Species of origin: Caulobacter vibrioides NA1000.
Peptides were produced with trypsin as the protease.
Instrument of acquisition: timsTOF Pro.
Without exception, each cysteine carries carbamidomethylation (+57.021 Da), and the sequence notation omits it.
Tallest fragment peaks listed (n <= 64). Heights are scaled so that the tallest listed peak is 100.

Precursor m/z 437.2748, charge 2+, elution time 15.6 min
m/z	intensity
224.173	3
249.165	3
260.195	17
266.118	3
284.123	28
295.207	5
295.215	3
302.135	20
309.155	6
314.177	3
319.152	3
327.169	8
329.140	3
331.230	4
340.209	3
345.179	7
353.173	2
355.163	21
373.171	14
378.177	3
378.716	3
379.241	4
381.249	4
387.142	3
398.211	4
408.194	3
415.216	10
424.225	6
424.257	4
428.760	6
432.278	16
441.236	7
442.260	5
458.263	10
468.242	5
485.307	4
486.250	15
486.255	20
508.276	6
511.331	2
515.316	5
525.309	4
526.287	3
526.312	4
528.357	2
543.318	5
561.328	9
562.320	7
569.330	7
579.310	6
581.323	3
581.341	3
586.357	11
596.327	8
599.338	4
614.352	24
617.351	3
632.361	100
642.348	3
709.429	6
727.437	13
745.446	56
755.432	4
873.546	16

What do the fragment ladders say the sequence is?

A neutral mass of 872.535 Da follows from the precursor at m/z 437.2748 with charge 2+.

y series, read from the C-terminus, starting from water plus a proton (19.018):
y2 260.195: +241.177 = possibly K + L/I
y3 331.230: +71.035 = A
y4 432.278: +101.048 = T
y5 561.328: +129.050 = E
y6 632.361: +71.033 = A
y7 745.446: +113.085 = L/I
Subtract the last y ion from the whole peptide (MH+): 128.10 = K

In the b series, reading runs from the N-terminus and begins at a proton (1.007):
b 442.260: +441.253 = an unread stretch
b 543.318: +101.058 = T
b 614.352: +71.034 = A
b 727.437: +113.085 = L/I
Delta (MH+ - H2O - last b): 128.09 = K

Spectrum assigned to KIAETAIK (calc. 872.533 Da). Telling L from I takes more than these masses.

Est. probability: 0.99
Assignments: 260.20 -> y2 | 331.23 -> y3 | 432.28 -> y4 | 561.33 -> y5 | 632.36 -> y6 | 745.45 -> y7 | 442.26 -> b4 | 543.32 -> b5 | 614.35 -> b6 | 727.44 -> b7 | 224.17 -> b2-H2O | 295.22 -> b3-H2O | 424.26 -> b4-H2O | 525.31 -> b5-H2O | 526.29 -> b5-NH3 | 709.43 -> b7-H2O | 515.32 -> a5 | 586.36 -> a6 | 428.76 -> precursor-NH3++ | 873.55 -> precursor | 284.12 -> AET-H2O internal | 302.14 -> AET internal | 373.17 -> AETA internal | 415.22 -> IAET internal